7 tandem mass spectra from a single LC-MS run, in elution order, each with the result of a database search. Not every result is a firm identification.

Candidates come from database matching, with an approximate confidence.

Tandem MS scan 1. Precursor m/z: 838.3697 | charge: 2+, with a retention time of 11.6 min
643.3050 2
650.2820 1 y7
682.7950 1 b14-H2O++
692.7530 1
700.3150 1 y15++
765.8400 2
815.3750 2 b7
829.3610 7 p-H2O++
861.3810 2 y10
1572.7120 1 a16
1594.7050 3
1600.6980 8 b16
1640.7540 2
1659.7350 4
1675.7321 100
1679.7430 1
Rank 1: EFDGKTHPGGPGSDFAG
Certainty: fairly confident
Other contenders: none in contention
Chemical formula: C73H102N20O26; Explained intensity: 17%; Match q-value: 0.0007

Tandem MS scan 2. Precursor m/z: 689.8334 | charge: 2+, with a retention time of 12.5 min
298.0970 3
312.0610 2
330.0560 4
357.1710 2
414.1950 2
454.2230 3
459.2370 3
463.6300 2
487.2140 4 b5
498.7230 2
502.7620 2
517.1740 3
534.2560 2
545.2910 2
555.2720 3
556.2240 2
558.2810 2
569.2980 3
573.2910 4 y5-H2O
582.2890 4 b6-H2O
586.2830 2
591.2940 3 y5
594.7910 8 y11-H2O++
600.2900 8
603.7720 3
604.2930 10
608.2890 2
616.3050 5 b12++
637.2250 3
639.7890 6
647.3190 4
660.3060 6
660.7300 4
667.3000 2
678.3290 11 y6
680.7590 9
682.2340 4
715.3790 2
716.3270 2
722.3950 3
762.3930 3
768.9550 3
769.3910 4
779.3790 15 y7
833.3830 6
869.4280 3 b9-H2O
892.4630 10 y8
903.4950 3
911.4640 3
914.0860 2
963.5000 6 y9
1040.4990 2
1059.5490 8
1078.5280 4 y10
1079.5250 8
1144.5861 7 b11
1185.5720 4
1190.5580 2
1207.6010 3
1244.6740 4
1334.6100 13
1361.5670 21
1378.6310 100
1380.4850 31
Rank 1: TAQDALTSVKESE
Certainty: confident
Other contenders: none in contention
Chemical formula: C56H95N15O25; Explained intensity: 20%; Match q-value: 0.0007

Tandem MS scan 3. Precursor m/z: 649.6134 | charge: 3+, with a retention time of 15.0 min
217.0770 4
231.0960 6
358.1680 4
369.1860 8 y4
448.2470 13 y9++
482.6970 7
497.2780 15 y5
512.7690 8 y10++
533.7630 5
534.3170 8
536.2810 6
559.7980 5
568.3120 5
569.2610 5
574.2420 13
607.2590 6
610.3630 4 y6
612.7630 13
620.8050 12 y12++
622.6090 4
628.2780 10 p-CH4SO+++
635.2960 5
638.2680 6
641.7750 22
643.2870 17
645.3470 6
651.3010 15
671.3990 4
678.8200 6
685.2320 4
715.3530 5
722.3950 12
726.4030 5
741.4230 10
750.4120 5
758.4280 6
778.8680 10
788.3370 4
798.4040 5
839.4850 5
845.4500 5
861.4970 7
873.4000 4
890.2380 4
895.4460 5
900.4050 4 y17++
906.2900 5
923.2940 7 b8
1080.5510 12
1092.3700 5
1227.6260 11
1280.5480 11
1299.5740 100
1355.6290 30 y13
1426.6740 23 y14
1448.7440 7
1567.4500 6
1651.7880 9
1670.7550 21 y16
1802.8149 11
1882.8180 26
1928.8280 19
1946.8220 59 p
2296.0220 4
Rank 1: M(ox)EDEADSEEGLDLKGGHV
Certainty: confident
Other contenders: none in contention
Chemical formula: C78H123N21O35S; Explained intensity: 30%; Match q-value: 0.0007

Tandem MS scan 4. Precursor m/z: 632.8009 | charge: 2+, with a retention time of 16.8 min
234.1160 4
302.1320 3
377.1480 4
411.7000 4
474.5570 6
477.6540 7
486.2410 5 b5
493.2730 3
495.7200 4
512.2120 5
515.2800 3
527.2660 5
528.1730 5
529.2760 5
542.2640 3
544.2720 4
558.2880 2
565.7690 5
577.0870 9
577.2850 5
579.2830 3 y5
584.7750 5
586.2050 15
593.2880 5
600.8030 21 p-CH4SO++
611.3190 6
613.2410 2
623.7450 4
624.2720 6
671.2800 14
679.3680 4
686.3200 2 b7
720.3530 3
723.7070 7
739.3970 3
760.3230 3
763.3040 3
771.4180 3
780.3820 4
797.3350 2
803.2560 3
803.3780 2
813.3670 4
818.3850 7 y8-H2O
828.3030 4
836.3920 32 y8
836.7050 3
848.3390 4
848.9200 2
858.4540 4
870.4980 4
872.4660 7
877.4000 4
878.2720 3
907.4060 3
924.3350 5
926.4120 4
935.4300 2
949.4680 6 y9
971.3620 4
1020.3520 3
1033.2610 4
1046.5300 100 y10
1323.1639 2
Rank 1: M(ox)APLGAEFREGA
Certainty: leaning
Other contenders: none in contention

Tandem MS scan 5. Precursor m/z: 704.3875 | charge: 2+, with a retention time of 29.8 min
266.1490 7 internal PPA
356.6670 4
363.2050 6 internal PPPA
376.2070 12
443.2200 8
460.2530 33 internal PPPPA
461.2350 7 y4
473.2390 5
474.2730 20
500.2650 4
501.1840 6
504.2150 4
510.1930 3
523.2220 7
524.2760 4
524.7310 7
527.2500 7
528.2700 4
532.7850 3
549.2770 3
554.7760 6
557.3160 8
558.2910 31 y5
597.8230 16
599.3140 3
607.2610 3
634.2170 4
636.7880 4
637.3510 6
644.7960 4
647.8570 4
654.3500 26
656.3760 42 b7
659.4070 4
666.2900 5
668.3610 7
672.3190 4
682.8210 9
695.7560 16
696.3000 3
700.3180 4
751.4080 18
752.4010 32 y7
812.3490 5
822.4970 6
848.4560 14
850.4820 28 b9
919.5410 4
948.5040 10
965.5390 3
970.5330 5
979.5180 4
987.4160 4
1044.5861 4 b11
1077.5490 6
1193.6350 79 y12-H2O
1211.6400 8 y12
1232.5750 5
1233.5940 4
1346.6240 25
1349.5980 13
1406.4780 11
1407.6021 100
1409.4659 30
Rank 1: PVPPPPAPPPPPTF
Certainty: leaning
Other contenders: none in contention

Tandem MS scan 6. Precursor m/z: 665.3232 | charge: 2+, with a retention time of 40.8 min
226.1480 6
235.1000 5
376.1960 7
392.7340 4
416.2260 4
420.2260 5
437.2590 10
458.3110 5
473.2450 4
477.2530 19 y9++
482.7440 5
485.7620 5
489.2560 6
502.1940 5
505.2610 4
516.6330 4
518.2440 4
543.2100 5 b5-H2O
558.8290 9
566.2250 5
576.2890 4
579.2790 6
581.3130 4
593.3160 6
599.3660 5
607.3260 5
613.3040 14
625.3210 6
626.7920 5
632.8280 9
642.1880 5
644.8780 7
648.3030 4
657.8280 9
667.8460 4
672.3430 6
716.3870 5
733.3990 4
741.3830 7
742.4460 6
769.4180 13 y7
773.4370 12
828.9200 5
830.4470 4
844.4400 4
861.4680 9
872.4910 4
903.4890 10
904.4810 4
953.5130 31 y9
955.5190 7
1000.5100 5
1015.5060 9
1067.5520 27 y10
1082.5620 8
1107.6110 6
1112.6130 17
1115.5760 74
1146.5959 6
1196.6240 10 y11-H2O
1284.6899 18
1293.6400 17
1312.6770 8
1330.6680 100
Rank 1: DFNPSVHASLDK
Certainty: tentative
Other contenders: none in contention

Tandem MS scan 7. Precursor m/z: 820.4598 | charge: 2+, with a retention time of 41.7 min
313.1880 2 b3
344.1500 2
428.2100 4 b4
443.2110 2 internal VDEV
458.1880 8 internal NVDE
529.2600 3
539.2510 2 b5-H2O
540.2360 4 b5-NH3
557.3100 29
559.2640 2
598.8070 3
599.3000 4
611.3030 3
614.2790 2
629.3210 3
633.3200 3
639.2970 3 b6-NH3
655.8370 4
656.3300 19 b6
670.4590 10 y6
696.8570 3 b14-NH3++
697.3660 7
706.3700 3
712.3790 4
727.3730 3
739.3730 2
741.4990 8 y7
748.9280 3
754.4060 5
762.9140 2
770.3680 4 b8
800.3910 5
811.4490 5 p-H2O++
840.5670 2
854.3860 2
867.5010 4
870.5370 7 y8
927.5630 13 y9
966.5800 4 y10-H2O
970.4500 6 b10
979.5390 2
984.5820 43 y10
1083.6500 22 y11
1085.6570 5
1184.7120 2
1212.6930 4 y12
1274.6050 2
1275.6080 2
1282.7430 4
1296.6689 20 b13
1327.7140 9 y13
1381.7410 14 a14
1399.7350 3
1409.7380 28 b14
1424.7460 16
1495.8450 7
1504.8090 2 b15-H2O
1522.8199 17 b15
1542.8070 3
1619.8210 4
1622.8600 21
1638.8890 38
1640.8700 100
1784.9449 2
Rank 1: VNVDEVGGEALGRLLV
Certainty: confident
Other contenders: none in contention
Chemical formula: C71H122N20O24; Explained intensity: 45%; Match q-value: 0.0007

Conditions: Origin (species): Sus scrofa domesticus. Sample details: material: wound fluid from dressing; time: 24 hours post infection (day 1); extract: endogenous peptides (30 kDa filtrate). Proteolysis was carried out with trypsin. Spectra were acquired on timsTOF HT.